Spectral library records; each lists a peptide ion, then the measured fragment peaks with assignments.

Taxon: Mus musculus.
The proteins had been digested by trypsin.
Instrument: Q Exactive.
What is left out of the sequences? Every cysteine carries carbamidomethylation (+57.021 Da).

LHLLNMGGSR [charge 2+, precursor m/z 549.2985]
102.055 2
110.072 61 imm(H)
112.087 3 imm(R-NH3)
115.087 3
120.081 3
129.102 2
138.066 4
158.092 5 y1-NH3
166.061 37
167.092 2
175.119 10 y1
178.134 17
190.133 4
199.180 3
200.139 2 internal-LN-CO
206.129 3
223.155 41 a2
228.134 4 internal-LN
234.123 35
245.123 3 y2-NH3
246.090 2 internal-NM
251.150 100 b2
279.145 2
302.146 2 y3-NH3
341.218 6 internal-LLN
346.223 7 b3-H2O
359.167 5 y4-NH3
364.234 25 b3
376.194 6 y4
413.266 2
490.208 3 y5-NH3
492.756 15 y9++
507.233 6 y5
604.250 4 y6-NH3
621.277 18 y6
717.335 2 y7-NH3
734.360 46 y7
830.418 3 y8-NH3
847.444 62 y8
871.461 3
Confidence: confident

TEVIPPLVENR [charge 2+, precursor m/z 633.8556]
101.071 1
102.055 2 imm(E)
120.081 3
136.076 6
140.070 4
158.092 1 y1-NH3
168.065 2
175.119 4 y1
183.149 4 internal-IP-CO
185.092 3
185.165 4
187.071 2
203.102 26 a2
211.144 4 internal-IP
231.097 100 b2
235.144 4
263.139 2
272.135 2 y2-NH3
289.161 10 y2
308.196 3 internal-IPP
312.155 2 b3-H2O
330.165 32 b3
364.208 10 y6++
407.265 3 internal-VIPP
412.734 18 y7++
418.203 2 y3
517.273 4 y4
536.308 2 internal-PPLVE
630.355 5 y5
650.350 2 internal-PPLVEN
667.376 2
668.358 3
710.384 2 y6-NH3
727.409 15 y6
764.442 2
806.448 2 y7-H2O
807.435 7 y7-NH3
824.461 62 y7
937.545 8 y8
1036.613 5 y9
Confidence: confident

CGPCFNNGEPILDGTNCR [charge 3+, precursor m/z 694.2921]
102.055 22 imm(E)
110.072 40
115.087 15
120.081 43 imm(F)
129.102 13
132.077 54
133.043 11 a1
136.076 20
141.066 12
147.113 15
158.092 9 y1-NH3
175.119 27 y1
183.149 100 internal-PI-CO
187.071 9 internal-GE
198.087 19
211.144 40 internal-PI
218.059 11 b2
229.093 11 internal-NN
243.108 20
258.090 12 internal-PC
288.203 12
293.113 8
315.112 19 b3
332.138 11
425.651 9
454.164 8
475.142 23 b4
554.230 19
560.222 14
605.236 13
607.261 84 y5
691.317 13
722.288 46 y6
802.351 10
819.379 12
835.371 57 y7
948.455 16 y8
1045.507 52 y9
1061.499 11
1261.621 14
Confidence: confident

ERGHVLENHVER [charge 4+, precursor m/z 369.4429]
102.055 6 a1
110.071 100 imm(H)
112.087 5 imm(R-NH3)
116.071 5
154.061 5
158.092 5 y1-NH3
167.092 7
175.119 33 y1
185.164 8
209.092 4
215.139 10 internal-LE-CO
217.616 40
226.621 39
235.082 4
240.619 12 b4++
243.134 6 internal-LE
252.109 4 internal-NH
269.124 9 b2-NH3
270.647 11 y4++
286.150 6 b2
290.153 5 b5++
304.161 25 y2
310.642 5
319.155 4 y5-NH3++
327.669 5 y5++
343.172 6 b3
346.695 5 b6++
374.671 6
383.185 6 y6-H2O++
403.229 27 y3
440.218 4 y7-NH3++
448.733 5 y7++
452.236 17 a4
462.220 4 b4-H2O
480.230 38 b4
540.288 7 y4
551.303 5 a5
579.298 8 b5
654.331 8 y5
783.372 6 y6
Confidence: confident